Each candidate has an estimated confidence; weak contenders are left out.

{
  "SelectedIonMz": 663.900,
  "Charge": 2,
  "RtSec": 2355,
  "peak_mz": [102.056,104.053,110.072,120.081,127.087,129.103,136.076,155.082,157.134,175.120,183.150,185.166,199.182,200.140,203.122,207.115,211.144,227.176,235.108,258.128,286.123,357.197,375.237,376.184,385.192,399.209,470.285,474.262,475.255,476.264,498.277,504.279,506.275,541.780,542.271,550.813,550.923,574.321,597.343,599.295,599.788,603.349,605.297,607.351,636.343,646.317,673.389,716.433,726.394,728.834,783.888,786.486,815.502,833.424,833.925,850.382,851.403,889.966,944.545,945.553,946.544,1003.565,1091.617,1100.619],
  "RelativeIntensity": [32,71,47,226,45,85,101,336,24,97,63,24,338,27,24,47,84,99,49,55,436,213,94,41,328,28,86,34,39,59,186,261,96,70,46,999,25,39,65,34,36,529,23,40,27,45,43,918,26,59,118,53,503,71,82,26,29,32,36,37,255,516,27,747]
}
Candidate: LLPGMVLVETVR, almost certain, 99%
Elemental formula: C60H107N15O16S; Intensity explained: 76%; Bond coverage: 10 of 11; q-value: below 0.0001; Protein match: Putative signal transduction protein (Dvul_1873, A0A0H3A999); Organism: Nitratidesulfovibrio vulgaris; Neutral mass: 1325.785 Da; Order taken from the database: T10-V11
Fragment assignments: 102.056: imm E | 104.053: imm M | 127.087: internal-PG-CO | 155.082: internal-PG | 175.120: y1 | 183.150: internal-LP-CO | 199.182: a2 | 211.144: internal-LP | 227.176: b2 | 286.123: internal-PGM | 375.237: y3 | 385.192: internal-PGMV | 399.209: internal-LPGM | 498.277: internal-PGMVL | 504.279: y4 | 550.813: y10++ | 597.343: internal-PGMVLV | 603.349: y5 | 607.351: y11++ | 716.433: y6 | 815.502: y7 | 946.544: y8 | 1003.565: y9 | 1100.619: y10

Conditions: Species listed for the study: Nitratidesulfovibrio vulgaris str. Hildenborough and Methanococcus maripaludis S2. Experimental condition: material: whole cells; medium: CCMA medium, anaerobic, 37 °C; time: stationary phase. The protease here was trypsin. The measurements used Orbitrap Exploris 480 as the mass spectrometer and HCD for fragmentation.